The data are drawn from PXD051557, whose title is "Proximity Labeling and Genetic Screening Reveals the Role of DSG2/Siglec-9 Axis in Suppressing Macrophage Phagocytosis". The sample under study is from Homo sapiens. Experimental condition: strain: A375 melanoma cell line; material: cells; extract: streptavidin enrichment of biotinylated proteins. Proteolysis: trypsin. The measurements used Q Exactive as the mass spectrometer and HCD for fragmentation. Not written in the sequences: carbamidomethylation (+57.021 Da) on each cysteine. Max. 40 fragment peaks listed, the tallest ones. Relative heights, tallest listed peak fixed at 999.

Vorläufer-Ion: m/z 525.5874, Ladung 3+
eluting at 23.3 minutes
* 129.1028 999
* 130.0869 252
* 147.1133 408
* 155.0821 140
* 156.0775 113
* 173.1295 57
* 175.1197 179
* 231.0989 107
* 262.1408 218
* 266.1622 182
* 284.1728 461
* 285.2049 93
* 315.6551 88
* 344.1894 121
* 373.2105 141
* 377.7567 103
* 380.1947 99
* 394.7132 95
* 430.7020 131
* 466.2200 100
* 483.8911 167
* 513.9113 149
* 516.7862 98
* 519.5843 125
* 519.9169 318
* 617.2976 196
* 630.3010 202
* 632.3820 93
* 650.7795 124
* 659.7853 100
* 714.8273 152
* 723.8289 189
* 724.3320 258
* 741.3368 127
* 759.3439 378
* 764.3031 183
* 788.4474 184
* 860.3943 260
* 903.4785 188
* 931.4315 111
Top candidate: KKEEEATEW(diox)QHK
Confidence in the match: 90%
Other possibilities: -
Modifications: dioxidation on W9; Calculated mass: 1573.7372 Da; Precursor error: +2.0 ppm; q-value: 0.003; Source protein: Radixin (RDX, P35241); Location: 437-448; Taxon: Homo sapiens; Precursor neutral mass: 1573.740 Da; Order not fixed by the main ion series: W9-Q10
Explained peaks:
* 129.1028 999 = b2 2+
* 130.0869 252 = y1-NH3
* 147.1133 408 = y1
* 155.0821 140 = n/a
* 156.0775 113 = n/a
* 173.1295 57 = n/a
* 175.1197 179 = n/a
* 231.0989 107 = internal TE
* 262.1408 218 = n/a
* 266.1622 182 = y2-H2O
* 284.1728 461 = y2
* 285.2049 93 = n/a
* 315.6551 88 = y4 2+
* 344.1894 121 = n/a
* 373.2105 141 = n/a
* 377.7567 103 = n/a
* 380.1947 99 = n/a
* 394.7132 95 = n/a
* 430.7020 131 = y6 2+
* 466.2200 100 = y7 2+
* 483.8911 167 = n/a
* 513.9113 149 = n/a
* 516.7862 98 = n/a
* 519.5843 125 = precursor-H2O 3+
* 519.9169 318 = precursor-NH3 3+
* 617.2976 196 = n/a
* 630.3010 202 = y4
* 632.3820 93 = n/a
* 650.7795 124 = y10-H2O 2+
* 659.7853 100 = y10 2+
* 714.8273 152 = b11 2+
* 723.8289 189 = y11 2+
* 724.3320 258 = y11 2+ iso1
* 741.3368 127 = y5-H2O
* 759.3439 378 = y5
* 764.3031 183 = n/a
* 788.4474 184 = n/a
* 860.3943 260 = y6
* 903.4785 188 = n/a
* 931.4315 111 = y7